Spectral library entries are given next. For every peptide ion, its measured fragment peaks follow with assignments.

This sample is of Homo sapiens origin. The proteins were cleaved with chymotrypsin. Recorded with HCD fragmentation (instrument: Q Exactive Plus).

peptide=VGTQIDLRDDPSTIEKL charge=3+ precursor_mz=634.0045
129.1021 (1000) a2, 459.2574 (468), 240.1338 (437) b3-H2O, 820.4546 (433),
267.1155 (433), 260.1963 (376) y2, 787.4545 (368) y7, 900.9685 (340) y16 2+,
757.9048 (317) y13 2+, 974.5287 (294), 643.8513 (289) y11 2+, 157.0969 (231) b2,
701.3636 (193) y12 2+, 120.0807 (190), 1014.4813 (190), 821.9341 (177) y14 2+,
166.0858 (174), 230.1131 (164) internal TQ, 820.9135 (158) b15 2+, 258.1442 (156) b3,
127.0865 (152), 917.5077 (148), 101.0712 (143) imm(Q), 389.2393 (141) y3,
595.3152 (140), 155.0811 (136), 894.4464 (114), 872.9589 (113) y15 2+ M+1,
104.0531 (113), 295.1107 (108), 500.2440 (108) internal DLRD, 371.2290 (108) y3-H2O,
352.1316 (107), 212.1025 (104) internal TQ-H2O, 594.9780 (101), 728.3564 (98),
813.4243 (97) y14-NH3 2+, 872.4605 (97) y15 2+, 1255.6169 (96), 1027.5028 (94)
Certainty: 99%

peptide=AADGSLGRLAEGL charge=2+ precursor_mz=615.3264
715.4092 (1000) y7, 598.4172 (681), 115.0867 (646) a2, 143.0812 (644) b2,
129.1022 (604), 1087.5715 (572) y11, 136.0755 (560), 828.4938 (536) y8,
120.0808 (534), 189.1229 (478) y2, 972.5451 (475) y10, 132.1018 (472) y1,
210.0250 (343), 1041.5325 (326) b11, 915.5233 (285) y9, 258.1082 (283) b3,
283.1428 (279), 143.1178 (259), 580.4081 (229), 912.4883 (229) b10,
581.3869 (208), 885.4514 (191), 166.0863 (186), 302.1488 (183),
187.1439 (166), 110.0715 (159), 841.4521 (154) b9, 102.0554 (152) imm(E),
899.4534 (146), 918.4453 (138), 784.4306 (137), 562.2708 (134),
300.1559 (132) y3-H2O, 244.0919 (127) internal ADG, 984.5075 (113), 728.3683 (112) b8,
710.4058 (111), 245.1856 (110), 313.1133 (108), 199.1802 (107)
Certainty: 99%